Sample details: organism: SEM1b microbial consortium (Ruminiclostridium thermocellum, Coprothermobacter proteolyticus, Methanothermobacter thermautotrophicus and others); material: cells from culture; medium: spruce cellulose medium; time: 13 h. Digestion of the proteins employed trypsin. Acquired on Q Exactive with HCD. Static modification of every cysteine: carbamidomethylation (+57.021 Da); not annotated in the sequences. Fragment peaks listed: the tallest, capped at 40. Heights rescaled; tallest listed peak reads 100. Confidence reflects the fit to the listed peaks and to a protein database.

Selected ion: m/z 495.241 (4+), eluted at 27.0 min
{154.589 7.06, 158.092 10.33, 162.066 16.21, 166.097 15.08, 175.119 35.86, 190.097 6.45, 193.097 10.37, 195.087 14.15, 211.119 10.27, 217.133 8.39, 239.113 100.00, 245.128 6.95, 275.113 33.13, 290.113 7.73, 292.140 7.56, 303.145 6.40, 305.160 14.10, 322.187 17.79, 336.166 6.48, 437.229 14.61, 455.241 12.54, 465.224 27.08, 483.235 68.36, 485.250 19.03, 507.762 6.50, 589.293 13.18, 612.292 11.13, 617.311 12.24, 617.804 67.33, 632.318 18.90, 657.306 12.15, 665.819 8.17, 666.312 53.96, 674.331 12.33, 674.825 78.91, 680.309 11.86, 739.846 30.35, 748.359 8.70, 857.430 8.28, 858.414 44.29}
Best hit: HTPFFNGYRPQ[Deamidated]FYFR
Conf.: very likely
PTMs: deamidation on Q11 | Bonds covered: 12 of 14 | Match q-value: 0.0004 | Neutral mass: 1976.935 Da
Ion assignments:
- 239.113: b2
- 674.825: y10²⁺
- 483.235: b4
- 617.804: y9²⁺
- 666.312: y10-NH3²⁺
- 858.414: y6
- 175.119: y1
- 739.846: y11-NH3²⁺
- 465.224: b4-H2O
- 485.250: y3
- 632.318: y4
- 322.187: y2
- 305.160: y2-NH3
- 589.293: y8²⁺
- 455.241: a4
- 612.292: b5-H2O
- 158.092: y1-NH3
- 211.119: a2
- 748.359: y11²⁺
- 217.133: internal PF-CO
- 245.128: internal PF
- 507.762: y7²⁺
- 336.166: b3